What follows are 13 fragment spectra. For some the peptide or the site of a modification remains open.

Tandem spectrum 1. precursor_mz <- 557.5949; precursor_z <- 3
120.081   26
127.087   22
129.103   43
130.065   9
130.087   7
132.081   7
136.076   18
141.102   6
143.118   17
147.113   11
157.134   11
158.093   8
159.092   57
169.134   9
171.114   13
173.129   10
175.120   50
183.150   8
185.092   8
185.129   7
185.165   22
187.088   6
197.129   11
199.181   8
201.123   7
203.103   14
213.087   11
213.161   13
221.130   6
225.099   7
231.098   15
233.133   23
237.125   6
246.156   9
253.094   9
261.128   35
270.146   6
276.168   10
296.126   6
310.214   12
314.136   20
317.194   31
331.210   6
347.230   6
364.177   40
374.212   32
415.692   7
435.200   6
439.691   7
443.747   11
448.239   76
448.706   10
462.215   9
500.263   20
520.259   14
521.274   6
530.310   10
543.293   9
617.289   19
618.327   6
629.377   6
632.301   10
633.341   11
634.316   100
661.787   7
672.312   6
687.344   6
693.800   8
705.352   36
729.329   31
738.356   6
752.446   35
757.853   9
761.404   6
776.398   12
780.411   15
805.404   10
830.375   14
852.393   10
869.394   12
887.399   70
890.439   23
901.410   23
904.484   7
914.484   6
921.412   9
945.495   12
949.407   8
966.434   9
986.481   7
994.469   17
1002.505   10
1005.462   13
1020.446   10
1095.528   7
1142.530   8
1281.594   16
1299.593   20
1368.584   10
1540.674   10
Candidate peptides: {"LK[Carbamyl]EDHDNAAWMAAR": "75%", "[Carbamyl]-LKEDHDNAAWMAAR": "10%"}
Protein's organism: Enterobacter cloacae
Marked peaks (best match):
  634.316 y5
  448.239 y4
  159.092 immonium W
  175.120 y1
  705.352 y6
  317.194 y3
  890.439 y8
  617.289 y5-NH3
  1005.462 y9
  776.398 y7
  1020.446 b9-NH3
  1540.674 y13-NH3
  1368.584 y12-H2O
  246.156 y2
  966.434 b8
  693.800 y12++
  158.093 y1-NH3
  1142.530 y10
  949.407 b8-NH3
  439.691 b7-NH3++

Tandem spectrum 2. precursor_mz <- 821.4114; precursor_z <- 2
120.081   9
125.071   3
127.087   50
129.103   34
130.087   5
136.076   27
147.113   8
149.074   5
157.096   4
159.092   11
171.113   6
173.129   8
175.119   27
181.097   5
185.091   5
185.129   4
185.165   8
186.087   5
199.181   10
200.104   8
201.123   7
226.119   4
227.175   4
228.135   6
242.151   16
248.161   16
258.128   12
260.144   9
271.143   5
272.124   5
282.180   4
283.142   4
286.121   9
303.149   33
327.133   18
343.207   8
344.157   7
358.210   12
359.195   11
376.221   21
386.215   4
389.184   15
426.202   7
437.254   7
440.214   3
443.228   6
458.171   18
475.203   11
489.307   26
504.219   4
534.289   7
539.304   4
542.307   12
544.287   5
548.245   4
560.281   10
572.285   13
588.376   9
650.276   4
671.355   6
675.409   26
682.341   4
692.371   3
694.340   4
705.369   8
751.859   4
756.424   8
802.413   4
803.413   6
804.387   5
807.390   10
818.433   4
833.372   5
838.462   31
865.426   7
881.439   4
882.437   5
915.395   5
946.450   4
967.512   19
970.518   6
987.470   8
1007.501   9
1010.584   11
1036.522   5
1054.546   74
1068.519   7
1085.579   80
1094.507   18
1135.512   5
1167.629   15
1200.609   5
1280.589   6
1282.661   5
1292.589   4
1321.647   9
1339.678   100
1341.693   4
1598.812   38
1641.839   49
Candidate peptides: {"MK[Carbamyl]GDLSEYSVIQTK": "90%"}
Modifications: carbamylation on K2
Calculated mass: 1640.8080 Da
Explained intensity: 43%
Marked peaks:
  1339.678 y12
  1054.546 y9
  129.103 y1-H2O
  303.149 b2
  838.462 y7
  136.076 immonium Y
  489.307 y4
  675.409 y6
  376.221 y3
  967.512 y8
  458.171 b4-NH3
  248.161 y2
  1167.629 y10
  358.210 y3-H2O
  359.195 y3-NH3
  475.203 b4
  588.376 y5
  1321.647 y12-H2O
  286.121 b2-NH3
  147.113 y1
  344.157 int. K[Carbamyl]GD
  1135.512 b10-H2O
  1282.661 y11
  1036.522 y9-H2O
  130.087 y1-NH3

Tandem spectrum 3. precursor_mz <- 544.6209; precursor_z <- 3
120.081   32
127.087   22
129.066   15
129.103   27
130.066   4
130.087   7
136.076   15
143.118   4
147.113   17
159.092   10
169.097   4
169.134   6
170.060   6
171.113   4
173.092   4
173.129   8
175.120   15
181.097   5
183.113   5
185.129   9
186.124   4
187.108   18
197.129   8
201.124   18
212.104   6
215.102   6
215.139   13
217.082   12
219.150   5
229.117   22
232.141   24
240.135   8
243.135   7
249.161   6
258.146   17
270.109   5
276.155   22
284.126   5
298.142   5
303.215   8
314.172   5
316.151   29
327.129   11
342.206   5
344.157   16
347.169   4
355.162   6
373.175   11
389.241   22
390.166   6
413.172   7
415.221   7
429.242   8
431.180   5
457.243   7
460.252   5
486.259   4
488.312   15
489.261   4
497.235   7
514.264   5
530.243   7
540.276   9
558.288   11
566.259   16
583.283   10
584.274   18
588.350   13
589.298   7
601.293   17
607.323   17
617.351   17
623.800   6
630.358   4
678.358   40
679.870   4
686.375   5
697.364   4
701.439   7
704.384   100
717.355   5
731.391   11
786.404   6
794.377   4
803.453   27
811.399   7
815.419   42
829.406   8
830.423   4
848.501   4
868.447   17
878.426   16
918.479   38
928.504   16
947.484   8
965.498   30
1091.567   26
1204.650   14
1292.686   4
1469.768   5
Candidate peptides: {"[Carbamyl]-GKDLGSLDVSEVIEK": "55%", "GK[Carbamyl]DLGSLDVSEVIEK": "30%"}
Marked peaks (best match):
  704.384 y6
  918.479 y8
  316.151 int. SLD
  803.453 y7
  129.103 y1-H2O
  389.241 y3
  276.155 y2
  584.274 b6-NH3
  258.146 y2-H2O
  601.293 b6
  617.351 y5
  147.113 y1
  344.157 b3
  488.312 y4
  327.129 b3-NH3
  373.175 int. DLGS
  583.283 b6-H2O
  829.406 b8
  811.399 b8-H2O
  457.243 b4
  497.235 b5-NH3
  130.087 y1-NH3
  415.221 int. SLDV
  212.104 b2-NH3
  431.180 int. DVSE
  298.142 int. SLD-H2O
  514.264 b5
  342.206 int. EVI
  686.375 y6-H2O

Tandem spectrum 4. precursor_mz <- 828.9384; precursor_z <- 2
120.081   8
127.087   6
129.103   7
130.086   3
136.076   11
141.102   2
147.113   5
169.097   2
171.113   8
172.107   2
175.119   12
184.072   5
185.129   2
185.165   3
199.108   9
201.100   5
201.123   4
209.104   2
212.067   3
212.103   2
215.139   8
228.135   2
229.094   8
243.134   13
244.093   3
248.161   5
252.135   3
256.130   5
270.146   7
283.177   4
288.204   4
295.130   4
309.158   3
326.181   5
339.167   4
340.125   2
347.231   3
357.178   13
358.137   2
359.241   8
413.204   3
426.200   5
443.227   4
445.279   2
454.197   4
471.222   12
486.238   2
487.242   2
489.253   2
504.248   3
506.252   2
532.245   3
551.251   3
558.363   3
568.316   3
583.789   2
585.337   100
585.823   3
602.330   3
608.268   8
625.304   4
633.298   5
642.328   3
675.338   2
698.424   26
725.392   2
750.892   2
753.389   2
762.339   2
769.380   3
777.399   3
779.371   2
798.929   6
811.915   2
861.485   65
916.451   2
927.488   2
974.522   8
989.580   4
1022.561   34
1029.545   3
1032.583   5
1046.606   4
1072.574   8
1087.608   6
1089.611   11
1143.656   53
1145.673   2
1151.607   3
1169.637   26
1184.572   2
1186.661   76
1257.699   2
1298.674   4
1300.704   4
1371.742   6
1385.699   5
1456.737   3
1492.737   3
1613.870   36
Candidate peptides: {"LENNPGK[Carbamyl]YIPEALR": "90%"}
Modifications: carbamylation on K7
Calculated mass: 1655.8631 Da
Explained intensity: 57%
Marked peaks:
  585.337 y5
  1186.661 y10
  861.485 y7
  698.424 y6
  1169.637 y10-NH3
  243.134 b2
  357.178 b3
  471.222 b4
  175.119 y1
  136.076 immonium Y
  1089.611 y9
  359.241 y3
  215.139 a2
  229.094 int. NN
  608.268 b6-NH3
  1072.574 y9-NH3
  326.181 int. PGK[Carbamyl]
  201.100 int. NN-CO
  1032.583 y8
  339.167 b3-H2O
  454.197 b4-NH3
  288.204 y2
  1300.704 y11
  443.227 a4
  551.251 b5-NH3
  244.093 int. EN
  568.316 y5-NH3
  602.330 int. PGK[Carbamyl]YI
  185.129 int. AL
  358.137 int. ENN
  779.371 b7-NH3
  340.125 int. ENN-H2O
  212.103 int. NP

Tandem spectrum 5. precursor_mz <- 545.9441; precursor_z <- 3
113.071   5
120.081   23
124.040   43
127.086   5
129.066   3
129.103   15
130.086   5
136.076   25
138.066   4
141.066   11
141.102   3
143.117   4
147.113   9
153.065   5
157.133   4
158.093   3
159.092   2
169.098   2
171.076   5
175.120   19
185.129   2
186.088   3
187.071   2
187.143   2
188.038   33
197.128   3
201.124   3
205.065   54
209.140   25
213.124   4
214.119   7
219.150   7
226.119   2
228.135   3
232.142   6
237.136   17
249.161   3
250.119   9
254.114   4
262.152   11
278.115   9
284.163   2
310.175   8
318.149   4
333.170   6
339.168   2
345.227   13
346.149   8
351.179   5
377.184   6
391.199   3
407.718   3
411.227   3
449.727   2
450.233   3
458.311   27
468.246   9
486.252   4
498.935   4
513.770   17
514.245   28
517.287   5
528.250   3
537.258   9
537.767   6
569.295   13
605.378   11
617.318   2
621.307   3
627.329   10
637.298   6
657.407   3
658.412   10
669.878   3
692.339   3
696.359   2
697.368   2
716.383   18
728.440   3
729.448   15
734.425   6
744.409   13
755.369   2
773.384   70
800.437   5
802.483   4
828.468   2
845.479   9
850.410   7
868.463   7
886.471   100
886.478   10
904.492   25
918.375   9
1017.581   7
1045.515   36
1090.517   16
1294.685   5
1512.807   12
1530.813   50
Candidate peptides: {"QVYYLSM[Oxidation]EFLIGR as its M+1 isotope": "80%"}
Marked peaks:
  458.311 y4
  904.492 y8-CH4SO
  136.076 immonium Y
  120.081 immonium F
  175.120 y1
  345.227 y3
  605.378 y5
  1017.581 y9-CH4SO
  232.142 y2
  734.425 y6
  158.093 y1-NH3
  391.199 b3
  228.135 b2

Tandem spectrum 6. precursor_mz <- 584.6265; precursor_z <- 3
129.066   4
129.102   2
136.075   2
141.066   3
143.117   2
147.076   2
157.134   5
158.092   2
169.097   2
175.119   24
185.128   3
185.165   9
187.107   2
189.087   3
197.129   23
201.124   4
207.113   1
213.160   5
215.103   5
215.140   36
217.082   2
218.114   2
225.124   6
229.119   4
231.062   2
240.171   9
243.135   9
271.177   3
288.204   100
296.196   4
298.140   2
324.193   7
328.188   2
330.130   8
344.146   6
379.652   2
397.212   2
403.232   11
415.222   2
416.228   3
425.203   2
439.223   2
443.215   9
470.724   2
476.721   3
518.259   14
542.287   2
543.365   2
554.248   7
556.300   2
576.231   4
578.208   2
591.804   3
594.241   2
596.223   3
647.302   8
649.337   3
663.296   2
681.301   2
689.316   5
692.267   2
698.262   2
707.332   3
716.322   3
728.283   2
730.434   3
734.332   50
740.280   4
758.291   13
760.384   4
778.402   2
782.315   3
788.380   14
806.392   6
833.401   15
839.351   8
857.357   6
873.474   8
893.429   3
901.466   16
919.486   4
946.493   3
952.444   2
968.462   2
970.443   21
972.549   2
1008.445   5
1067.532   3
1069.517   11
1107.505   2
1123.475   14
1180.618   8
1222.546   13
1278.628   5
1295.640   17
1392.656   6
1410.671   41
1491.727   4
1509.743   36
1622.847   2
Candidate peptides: {"ELVDDIVLVSEDDIR + a sodium ion in place of a proton (+21.982 Da) (site open)": "90%"}
Marked peaks:
  288.204 y2
  734.332 y6
  1410.671 y12
  1509.743 y13
  215.140 a2
  175.119 y1
  1295.640 y11
  901.466 b8-H2O
  833.401 y7
  788.380 b7-H2O
  518.259 y4
  403.232 y3
  185.165 int. LV-CO
  243.135 b2
  647.302 y5
  324.193 b3-H2O
  225.124 b2-H2O
  1392.656 y12-H2O
  806.392 b7
  344.146 int. DDI
  689.316 b6-H2O
  213.160 int. LV
  1278.628 y11-NH3
  215.103 int. VD
  201.124 int. DI-CO
  229.119 int. DI
  919.486 b8
  1491.727 y13-H2O
  576.231 b5-H2O
  189.087 int. SE-CO
  946.493 y8
  707.332 b6
  271.177 y2-NH3
  716.322 y6-H2O
  328.188 int. LVD
  217.082 int. SE
  1622.847 y14
  187.107 int. VS
  158.092 y1-NH3
  169.097 int. VS-H2O
  439.223 b4-H2O
  594.241 b5
  778.402 a7
  231.062 int. DD

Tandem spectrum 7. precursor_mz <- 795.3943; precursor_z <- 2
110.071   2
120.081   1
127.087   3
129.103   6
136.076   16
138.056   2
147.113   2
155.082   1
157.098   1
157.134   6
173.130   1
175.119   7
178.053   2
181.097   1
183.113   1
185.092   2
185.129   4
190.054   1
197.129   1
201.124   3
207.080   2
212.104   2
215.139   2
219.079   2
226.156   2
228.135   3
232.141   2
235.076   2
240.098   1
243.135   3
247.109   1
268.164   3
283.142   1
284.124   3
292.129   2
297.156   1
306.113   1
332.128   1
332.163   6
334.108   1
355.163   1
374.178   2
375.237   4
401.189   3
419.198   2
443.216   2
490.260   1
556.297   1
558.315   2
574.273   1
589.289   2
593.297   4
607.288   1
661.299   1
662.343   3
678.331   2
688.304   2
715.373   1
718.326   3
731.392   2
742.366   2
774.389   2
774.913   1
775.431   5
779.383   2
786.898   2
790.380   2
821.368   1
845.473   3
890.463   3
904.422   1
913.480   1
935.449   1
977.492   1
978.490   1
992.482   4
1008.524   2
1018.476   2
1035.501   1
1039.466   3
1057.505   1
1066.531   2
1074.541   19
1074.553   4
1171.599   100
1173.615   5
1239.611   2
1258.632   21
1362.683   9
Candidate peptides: {"IAM[Oxidation]SPPSDLTADSIR": "99%"}
Modifications: oxidation on M3
Calculated mass: 1588.7767 Da
Explained intensity: 60%
Peptide ends: one end was not made by the enzyme
Marked peaks:
  1171.599 y11
  1258.632 y12
  1074.541 y10
  175.119 y1
  157.134 a2
  332.163 b3
  775.431 y7
  185.129 b2
  375.237 y3
  201.124 int. SI
  890.463 y8
  268.164 b3-CH4SO
  401.189 b4-H2O
  662.343 y6
  786.898 parent-NH3++
  419.198 b4
  207.080 int. M[Oxidation]S-CO
  235.076 int. M[Oxidation]S
  215.139 int. LT
  219.079 int. AM[Oxidation]
  185.092 int. SP
  157.098 int. SP-CO
  306.113 int. AM[Oxidation]S
  490.260 y4
  183.113 int. SI-H2O
  173.130 int. SI-CO
  197.129 int. LT-H2O
  1057.505 y10-NH3
  978.490 y9 M+1
  332.128 int. M[Oxidation]SP
  977.492 y9

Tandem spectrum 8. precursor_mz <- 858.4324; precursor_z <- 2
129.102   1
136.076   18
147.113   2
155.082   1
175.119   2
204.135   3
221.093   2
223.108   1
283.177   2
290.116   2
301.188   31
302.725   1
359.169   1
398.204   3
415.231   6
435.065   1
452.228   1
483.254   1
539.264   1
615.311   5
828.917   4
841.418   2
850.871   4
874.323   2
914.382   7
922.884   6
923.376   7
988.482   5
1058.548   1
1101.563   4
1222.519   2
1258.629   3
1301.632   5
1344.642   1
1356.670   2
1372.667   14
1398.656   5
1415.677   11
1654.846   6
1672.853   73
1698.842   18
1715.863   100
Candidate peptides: {"SRDK[Carbamyl]TEEVIAENPGK": "90%"}
Modifications: carbamylation on K4
Calculated mass: 1714.8486 Da
Explained intensity: 50%
Marked peaks:
  1715.863 parent
  301.188 y3
  1415.677 b12
  415.231 y4
  988.482 b8
  615.311 y6
  1301.632 b11
  1398.656 b12-NH3
  1101.563 b9
  204.135 y2
  398.204 y4-NH3
  147.113 y1
  283.177 y3-H2O
  359.169 b3
  129.102 y1-H2O

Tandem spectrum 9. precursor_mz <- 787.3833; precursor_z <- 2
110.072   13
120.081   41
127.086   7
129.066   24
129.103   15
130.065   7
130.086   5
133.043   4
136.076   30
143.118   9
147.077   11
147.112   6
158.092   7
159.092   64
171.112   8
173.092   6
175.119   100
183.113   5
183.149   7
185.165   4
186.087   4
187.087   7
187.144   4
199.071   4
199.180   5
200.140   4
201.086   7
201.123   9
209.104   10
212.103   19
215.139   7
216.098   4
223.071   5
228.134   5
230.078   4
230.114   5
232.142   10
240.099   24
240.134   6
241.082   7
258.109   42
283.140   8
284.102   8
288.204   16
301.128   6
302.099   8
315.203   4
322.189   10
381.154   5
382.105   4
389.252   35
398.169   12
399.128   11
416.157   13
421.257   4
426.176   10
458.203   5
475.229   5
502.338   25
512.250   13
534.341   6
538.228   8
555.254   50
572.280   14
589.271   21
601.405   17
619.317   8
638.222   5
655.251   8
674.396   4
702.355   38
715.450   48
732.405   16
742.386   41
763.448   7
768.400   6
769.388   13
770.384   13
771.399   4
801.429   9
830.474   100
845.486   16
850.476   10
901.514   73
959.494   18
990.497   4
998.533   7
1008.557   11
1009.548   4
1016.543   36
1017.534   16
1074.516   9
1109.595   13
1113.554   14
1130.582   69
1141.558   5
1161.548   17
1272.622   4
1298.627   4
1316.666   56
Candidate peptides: {"EQWNDAN[Deamidated]NVLTIR": "50%", "EQWNDAN[Deamidated]NVLTLR": "50%"}
Marked peaks (best match):
  830.474 y7
  175.119 y1
  901.514 y8
  1130.582 y10
  159.092 immonium W
  1316.666 y11
  715.450 y6
  258.109 b2
  1016.543 y9
  389.252 y3
  502.338 y4
  240.099 b2-H2O
  601.405 y5
  288.204 y2
  1113.554 y10-NH3
  416.157 int. WND
  426.176 b3-H2O
  655.251 b5-H2O
  302.099 int. DAN[Deamidated]
  241.082 b2-NH3
  158.092 y1-NH3
  215.139 int. LT
  998.533 y9-H2O
  301.128 int. WN
  230.114 a2
  187.144 int. LT-CO
  230.078 int. ND

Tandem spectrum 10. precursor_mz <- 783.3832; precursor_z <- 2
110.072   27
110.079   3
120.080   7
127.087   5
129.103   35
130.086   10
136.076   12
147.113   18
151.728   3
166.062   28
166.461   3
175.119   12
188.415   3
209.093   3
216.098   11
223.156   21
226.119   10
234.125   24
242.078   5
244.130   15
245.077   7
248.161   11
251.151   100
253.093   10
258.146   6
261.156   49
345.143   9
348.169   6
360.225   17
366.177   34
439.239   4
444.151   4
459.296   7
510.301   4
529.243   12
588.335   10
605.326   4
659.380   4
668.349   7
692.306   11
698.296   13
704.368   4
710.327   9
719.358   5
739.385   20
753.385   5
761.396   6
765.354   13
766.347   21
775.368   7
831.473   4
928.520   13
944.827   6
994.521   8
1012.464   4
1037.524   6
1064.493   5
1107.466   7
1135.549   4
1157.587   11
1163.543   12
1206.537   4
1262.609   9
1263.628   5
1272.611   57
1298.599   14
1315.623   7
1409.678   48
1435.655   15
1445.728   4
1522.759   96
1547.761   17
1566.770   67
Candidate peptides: {"LHDYYK[Carbamyl]DEVVNK": "90%"}
Modifications: carbamylation on K6
Calculated mass: 1564.7522 Da
Explained intensity: 41%
Protein's organism: Enterobacter cloacae
Marked peaks:
  251.151 b2
  261.156 y2
  129.103 y1-H2O
  366.177 b3
  110.072 immonium H
  223.156 a2
  147.113 y1
  360.225 y3
  1435.655 y11-NH3
  244.130 y2-NH3
  1298.599 y10-NH3
  136.076 immonium Y
  529.243 b4
  692.306 b5
  588.335 y5
  130.086 y1-NH3
  710.327 b11++
  1107.466 b8
  459.296 y4
  1315.623 y10
  1037.524 y8
  348.169 b3-H2O
  1206.537 b9

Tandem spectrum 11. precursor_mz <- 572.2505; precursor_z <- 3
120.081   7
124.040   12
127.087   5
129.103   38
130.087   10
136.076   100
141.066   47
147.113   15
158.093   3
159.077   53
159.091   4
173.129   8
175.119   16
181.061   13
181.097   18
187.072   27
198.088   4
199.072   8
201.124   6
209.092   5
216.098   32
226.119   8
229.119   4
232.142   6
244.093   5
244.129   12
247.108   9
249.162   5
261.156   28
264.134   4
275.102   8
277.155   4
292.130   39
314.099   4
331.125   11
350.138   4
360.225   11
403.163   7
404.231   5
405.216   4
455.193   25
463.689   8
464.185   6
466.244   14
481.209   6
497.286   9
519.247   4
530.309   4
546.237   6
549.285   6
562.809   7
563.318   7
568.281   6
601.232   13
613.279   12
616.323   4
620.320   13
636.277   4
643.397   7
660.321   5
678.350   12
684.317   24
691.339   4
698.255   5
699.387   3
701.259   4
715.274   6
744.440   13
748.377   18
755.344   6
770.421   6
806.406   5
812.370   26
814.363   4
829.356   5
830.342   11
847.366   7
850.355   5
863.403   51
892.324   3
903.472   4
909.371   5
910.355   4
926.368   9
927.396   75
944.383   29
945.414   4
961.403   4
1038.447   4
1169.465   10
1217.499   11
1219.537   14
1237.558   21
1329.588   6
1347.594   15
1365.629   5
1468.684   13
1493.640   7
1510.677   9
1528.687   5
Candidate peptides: {"GEYQYLNPNDHVNK with an aluminium ion in place of three protons (+23.958 Da) (unlocalised)": "90%"}
Marked peaks:
  136.076 immonium Y
  159.077 a2
  129.103 y1-H2O
  944.383 y8-NH3
  261.156 y2
  187.072 b2
  455.193 int. YQY
  1237.558 y10
  1347.594 y11-H2O
  147.113 y1
  1219.537 y10-H2O
  244.129 y2-NH3
  830.342 y7-NH3
  360.225 y3
  130.087 y1-NH3
  1510.677 y12-H2O
  497.286 y4
  847.366 y7
  568.281 int. YQYL
  481.209 y8++
  1365.629 y11
  1528.687 y12
  829.356 y13++
  405.216 int. QYL
  961.403 y8
  350.138 b3
  701.259 int. PND[Cation:Al]HVN
  636.277 y5

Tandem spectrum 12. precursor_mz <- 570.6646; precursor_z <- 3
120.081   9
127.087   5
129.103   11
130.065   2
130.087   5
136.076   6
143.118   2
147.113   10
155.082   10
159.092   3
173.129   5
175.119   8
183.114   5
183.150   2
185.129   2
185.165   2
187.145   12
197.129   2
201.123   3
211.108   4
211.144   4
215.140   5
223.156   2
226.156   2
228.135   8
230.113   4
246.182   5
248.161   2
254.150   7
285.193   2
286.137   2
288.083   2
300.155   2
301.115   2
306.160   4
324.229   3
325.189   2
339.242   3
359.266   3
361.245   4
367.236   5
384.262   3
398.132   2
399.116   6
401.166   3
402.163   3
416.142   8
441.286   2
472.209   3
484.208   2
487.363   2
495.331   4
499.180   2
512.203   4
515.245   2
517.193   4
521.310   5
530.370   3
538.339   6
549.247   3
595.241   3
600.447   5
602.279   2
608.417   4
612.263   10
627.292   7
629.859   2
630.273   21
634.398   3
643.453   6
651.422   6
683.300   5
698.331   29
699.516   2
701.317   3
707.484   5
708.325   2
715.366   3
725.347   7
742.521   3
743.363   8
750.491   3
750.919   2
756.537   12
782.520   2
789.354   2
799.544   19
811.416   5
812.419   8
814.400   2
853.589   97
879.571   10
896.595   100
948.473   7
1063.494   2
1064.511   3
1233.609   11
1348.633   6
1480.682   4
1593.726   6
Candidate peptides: {"ITQGDDLAPGVLK[Carbamyl]IVK": "90%"}
Modifications: carbamylation on K13
Calculated mass: 1708.9723 Da
Explained intensity: 44%
Marked peaks:
  896.595 y8
  630.273 b6
  799.544 y7
  187.145 a2
  129.103 y1-H2O
  879.571 y8-NH3
  147.113 y1
  612.263 b6-H2O
  416.142 int. QGDD
  743.363 b7
  725.347 b7-H2O
  254.150 int. PGV
  643.453 y5
  538.339 int. PGVLK[Carbamyl]
  651.422 int. PGVLK[Carbamyl]I
  130.087 y1-NH3
  367.236 int. PGVL
  215.140 b2
  246.182 y2
  359.266 y3
  402.163 int. TQGD
  742.521 y6
  530.370 y4
  401.166 int. GDDL
  715.366 a7
  384.262 int. VLK[Carbamyl]
  300.155 int. DLA
  325.189 b3-H2O
  301.115 int. QGD
  197.129 b2-H2O
  288.083 int. GDD
  602.279 a6
  515.245 b5
  441.286 int. GVLK[Carbamyl]
  782.520 y7-NH3
  814.400 b8

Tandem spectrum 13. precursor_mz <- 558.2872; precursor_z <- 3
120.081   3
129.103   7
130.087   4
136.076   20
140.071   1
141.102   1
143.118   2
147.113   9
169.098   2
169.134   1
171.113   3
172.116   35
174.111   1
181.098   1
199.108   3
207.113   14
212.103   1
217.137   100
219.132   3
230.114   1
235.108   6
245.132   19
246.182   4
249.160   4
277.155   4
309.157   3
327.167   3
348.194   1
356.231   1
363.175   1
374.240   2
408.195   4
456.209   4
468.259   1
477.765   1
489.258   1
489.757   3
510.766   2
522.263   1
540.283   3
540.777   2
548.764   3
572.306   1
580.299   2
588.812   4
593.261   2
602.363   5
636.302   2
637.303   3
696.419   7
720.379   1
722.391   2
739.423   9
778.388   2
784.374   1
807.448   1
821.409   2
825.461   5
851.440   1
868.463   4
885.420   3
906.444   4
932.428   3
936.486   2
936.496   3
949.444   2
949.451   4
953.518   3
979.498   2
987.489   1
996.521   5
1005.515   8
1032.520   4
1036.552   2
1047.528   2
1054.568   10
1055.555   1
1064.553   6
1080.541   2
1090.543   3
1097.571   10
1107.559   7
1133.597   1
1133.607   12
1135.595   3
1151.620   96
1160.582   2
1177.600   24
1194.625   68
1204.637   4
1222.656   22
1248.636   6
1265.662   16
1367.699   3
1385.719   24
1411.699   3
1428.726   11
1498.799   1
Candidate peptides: {"MIYAPTQEHGK[Carbamyl]QVK": "90%"}
Modifications: carbamylation on K11
Calculated mass: 1671.8403 Da
Explained intensity: 55%
Marked peaks:
  217.137 a2
  1194.625 y10
  1177.600 y10-NH3
  136.076 immonium Y
  245.132 b2
  1265.662 y11
  207.113 int. YA-CO
  1428.726 y12
  1097.571 y9
  147.113 y1
  739.423 y6
  129.103 y1-H2O
  235.108 int. YA
  1248.636 y11-NH3
  996.521 y8
  602.363 y5
  130.087 y1-NH3
  868.463 y7
  246.182 y2
  277.155 int. IY
  408.195 b3
  456.209 int. PTQE
  249.160 int. IY-CO
  588.812 y10-H2O++
  1411.699 y12-NH3
  309.157 int. PTQ-H2O
  199.108 int. PT
  327.167 int. PTQ
  489.757 y8-H2O++
  171.113 int. PT-CO
  540.283 y9-H2O++
  722.391 y6-NH3
  374.240 y3
  979.498 y8-NH3
  540.777 y9-NH3++
  169.098 int. AP
  1080.541 y9-NH3
  230.114 int. TQ
  348.194 int. IYA
  356.231 y3-H2O
  181.098 int. PT-H2O
  851.440 y7-NH3
  212.103 int. TQ-H2O
  141.102 int. AP-CO

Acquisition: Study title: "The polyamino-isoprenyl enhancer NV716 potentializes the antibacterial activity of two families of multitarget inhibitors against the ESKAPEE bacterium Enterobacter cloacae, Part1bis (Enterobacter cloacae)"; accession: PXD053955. Sampled organism(s): Enterobacter cloacae. The proteins were cleaved with trypsin. These spectra were measured on Q Exactive Plus. The peak lists were processed by MaxQuant, which moves fragments of known charge to their 1+ m/z.